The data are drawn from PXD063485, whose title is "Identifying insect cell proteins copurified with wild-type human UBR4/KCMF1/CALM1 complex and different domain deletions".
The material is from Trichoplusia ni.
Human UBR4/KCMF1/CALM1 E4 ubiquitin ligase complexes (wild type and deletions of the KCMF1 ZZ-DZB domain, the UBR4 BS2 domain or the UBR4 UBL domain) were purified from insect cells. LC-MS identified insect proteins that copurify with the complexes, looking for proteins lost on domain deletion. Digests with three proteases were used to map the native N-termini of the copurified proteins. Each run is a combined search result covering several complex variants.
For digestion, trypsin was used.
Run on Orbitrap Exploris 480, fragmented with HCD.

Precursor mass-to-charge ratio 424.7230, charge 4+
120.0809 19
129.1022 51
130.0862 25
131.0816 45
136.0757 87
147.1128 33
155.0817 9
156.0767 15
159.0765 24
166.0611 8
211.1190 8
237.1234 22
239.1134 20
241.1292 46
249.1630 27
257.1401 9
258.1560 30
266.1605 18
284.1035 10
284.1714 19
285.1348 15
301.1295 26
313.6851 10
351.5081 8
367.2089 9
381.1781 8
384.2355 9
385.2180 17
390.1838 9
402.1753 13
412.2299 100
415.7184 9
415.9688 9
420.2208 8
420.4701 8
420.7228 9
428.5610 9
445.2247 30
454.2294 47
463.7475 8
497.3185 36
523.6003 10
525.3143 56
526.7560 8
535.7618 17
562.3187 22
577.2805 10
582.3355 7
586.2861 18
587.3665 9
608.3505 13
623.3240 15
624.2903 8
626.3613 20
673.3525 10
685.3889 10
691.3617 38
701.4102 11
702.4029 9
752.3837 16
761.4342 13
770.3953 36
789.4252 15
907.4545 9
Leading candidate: TRPGLTYHFTHTHK
P(correct): 0.99
Modified residues: none | Mass error: -0.7 ppm | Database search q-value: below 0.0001 | Protein match: Zinc finger protein ubi-d4 isoform X3 (LOC113494282, A0A7E5VJA1) | Position in protein: 250-263 | Residues the ladder does not order: T1-R2, P3-G4, T10-H11
Ions assigned: y1 = 147.1128, y2 = 284.1714, y3 = 385.2180, y5 = 623.3240, y6 = 770.3953, y7 = 907.4545, y7(2+) = 454.2294, y8(2+) = 535.7618, y9(2+) = 586.2861, b2 = 258.1560, b4 = 412.2299, b5 = 525.3143, b6 = 626.3613, b6(2+) = 313.6851, b7 = 789.4252, b8(2+) = 463.7475, y1-H2O = 129.1022, y1-NH3 = 130.0862, y2-H2O = 266.1605, y3-H2O = 367.2089, y6-H2O = 752.3837, y7-H2O(2+) = 445.2247, y8-H2O(2+) = 526.7560, y9-H2O(2+) = 577.2805, b2-NH3 = 241.1292, b6-H2O = 608.3505, a4 = 384.2355, a5 = 497.3185, a7 = 761.4342, p-H2O(4+) = 420.2208, p-NH3(4+) = 420.4701, PG internal = 155.0817, TH-CO internal = 211.1190, TH internal = 239.1134, HF-CO internal = 257.1401, HF internal = 285.1348, YH internal = 301.1295, TYH internal = 402.1753, imm(F) = 120.0809, imm(Y) = 136.0757, p-NH3(4+) isotope = 420.7228